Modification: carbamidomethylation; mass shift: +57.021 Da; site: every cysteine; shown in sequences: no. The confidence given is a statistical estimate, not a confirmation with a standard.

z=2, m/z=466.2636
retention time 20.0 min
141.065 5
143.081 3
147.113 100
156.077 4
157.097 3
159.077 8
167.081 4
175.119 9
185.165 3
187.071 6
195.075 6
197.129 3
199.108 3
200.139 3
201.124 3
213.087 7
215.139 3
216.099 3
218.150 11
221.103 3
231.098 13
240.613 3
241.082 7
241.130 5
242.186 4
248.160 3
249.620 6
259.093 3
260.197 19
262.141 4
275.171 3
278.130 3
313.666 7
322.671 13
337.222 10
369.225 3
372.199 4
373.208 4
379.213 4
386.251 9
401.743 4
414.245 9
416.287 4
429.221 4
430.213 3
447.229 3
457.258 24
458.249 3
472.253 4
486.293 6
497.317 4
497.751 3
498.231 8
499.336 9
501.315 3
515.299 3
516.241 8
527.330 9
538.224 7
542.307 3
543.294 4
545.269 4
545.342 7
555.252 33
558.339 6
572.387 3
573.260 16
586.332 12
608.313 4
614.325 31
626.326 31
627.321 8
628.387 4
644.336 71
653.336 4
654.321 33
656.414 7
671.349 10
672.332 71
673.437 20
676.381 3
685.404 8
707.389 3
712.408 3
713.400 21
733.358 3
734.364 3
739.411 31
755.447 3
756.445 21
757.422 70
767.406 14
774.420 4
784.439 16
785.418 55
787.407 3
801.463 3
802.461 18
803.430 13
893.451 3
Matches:
#1 EETRGVLK (0.99)
PTMs: none; Elemental formula: C39H70N12O14; Monoisotopic mass: 930.5134 Da; Error: -0.9 ppm; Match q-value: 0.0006; Cleavage: one end was not made by the enzyme; Order taken from the database: none
Marked peaks: 147.113 (y1+), 644.336 (a6+), 672.332 (b6+), 757.422 (a7+), 785.418 (b7+), 555.252 (b5-H2O+), 654.321 (b6-H2O+), 457.258 (precursor-H2O++), 673.437 (y6+), 260.197 (y2+), 573.260 (b5+), 767.406 (b7-H2O+), 231.098 (a2+), 337.222 (y6++), 414.245 (TRGV internal), 498.231 (b4-H2O+), 516.241 (b4+), 241.082 (b2-H2O+), 656.414 (y6-NH3+), 249.620 (b4-H2O++), 416.287 (y4+), 242.186 (y2-H2O+), 545.269 (a5+), 401.743 (y7++), 259.093 (b2+), 572.387 (y5+), 157.097 (GV internal), 278.130 (b5-H2O++)

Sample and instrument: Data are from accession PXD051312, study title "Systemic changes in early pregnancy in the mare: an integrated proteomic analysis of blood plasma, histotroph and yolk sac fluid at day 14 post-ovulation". The biological source of the sample is Equus caballus. Enzyme used for proteolysis: trypsin. Fragment ions were generated by HCD.